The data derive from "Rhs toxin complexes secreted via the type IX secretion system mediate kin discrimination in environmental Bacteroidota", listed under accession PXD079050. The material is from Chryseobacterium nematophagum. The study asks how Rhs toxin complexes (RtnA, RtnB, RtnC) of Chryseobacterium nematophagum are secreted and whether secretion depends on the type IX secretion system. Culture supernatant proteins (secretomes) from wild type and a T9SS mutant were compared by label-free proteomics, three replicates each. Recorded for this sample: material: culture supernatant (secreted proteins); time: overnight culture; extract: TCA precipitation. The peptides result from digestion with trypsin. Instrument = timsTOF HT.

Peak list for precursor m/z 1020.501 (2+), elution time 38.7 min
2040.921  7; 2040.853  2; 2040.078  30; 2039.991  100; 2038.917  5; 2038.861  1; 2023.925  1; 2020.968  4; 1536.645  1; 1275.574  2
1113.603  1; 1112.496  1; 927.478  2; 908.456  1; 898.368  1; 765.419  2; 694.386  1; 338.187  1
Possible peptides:
1. SHIKDLAYTIEC[Carbamidomethyl]FNNSK [0.90]
Modified residues: carbamidomethylation on C12
Calculated mass: 2038.9782 Da
Bond coverage: 6 of 16
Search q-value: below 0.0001
Protein's organism: Chryseobacterium nematophagum
Precursor neutral mass: 2038.987 Da
What each peak is: b3 = 338.19, b6 = 694.39, b7 = 765.42, y7 = 898.37, y15^2+ = 908.46, y9 = 1112.50, y10 = 1275.57, parent = 2039.99